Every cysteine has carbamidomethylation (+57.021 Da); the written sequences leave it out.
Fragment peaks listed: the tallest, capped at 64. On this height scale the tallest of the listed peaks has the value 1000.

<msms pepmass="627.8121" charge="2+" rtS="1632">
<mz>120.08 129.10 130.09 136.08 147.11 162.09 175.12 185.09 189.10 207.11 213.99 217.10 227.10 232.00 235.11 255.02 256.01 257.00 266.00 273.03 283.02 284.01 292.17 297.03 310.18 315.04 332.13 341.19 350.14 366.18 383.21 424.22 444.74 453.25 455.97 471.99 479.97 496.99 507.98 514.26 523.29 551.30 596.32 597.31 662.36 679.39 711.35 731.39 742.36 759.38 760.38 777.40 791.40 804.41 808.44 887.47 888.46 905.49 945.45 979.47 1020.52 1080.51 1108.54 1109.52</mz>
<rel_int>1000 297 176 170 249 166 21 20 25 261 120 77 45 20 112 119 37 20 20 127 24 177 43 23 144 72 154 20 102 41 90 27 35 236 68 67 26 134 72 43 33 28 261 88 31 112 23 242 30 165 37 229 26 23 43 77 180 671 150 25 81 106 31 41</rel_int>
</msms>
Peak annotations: 147.11 (y1 +K) | 310.18 (y2 +Y) | 424.22 (y3 +N) | 523.29 (y4 +V) | 679.39 (y5 +R) | 808.44 (y6 +E) | 905.49 (y7 +P) | 453.25 (y7++) | 1020.52 (y8 +D) | 235.11 (b2 +FS) | 350.14 (b3 +D) | 945.45 (b8) | 129.10 (y1-H2O) | 130.09 (y1-NH3) | 292.17 (y2-H2O) | 662.36 (y5-NH3) | 887.47 (y7-H2O) | 888.46 (y7-NH3) | 444.74 (y7-NH3++) | 217.10 (b2-H2O) | 332.13 (b3-H2O) | 207.11 (a2) | 227.10 (int(PE)) | 383.21 (int(PER)) | 596.32 (int(PERVN)) | 759.38 (int(PERVNY)) | 120.08 (immonium F) | 136.08 (immonium Y)
Leading candidate: FSDPERVNYK
Match probability: 99%
Formula: C56H83N15O18 | Theoretical neutral mass: 1253.6041 Da | Error: +4.5 ppm | Explained intensity: 68% | Cleavages seen: 8 of 9 | Protein's organism: Homo sapiens | Precursor neutral mass: 1253.610 Da | Residues the ladder does not order: F1-S2

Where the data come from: The origin of the sample is Homo sapiens. Enzyme: trypsin. The experiment used HCD for fragmentation.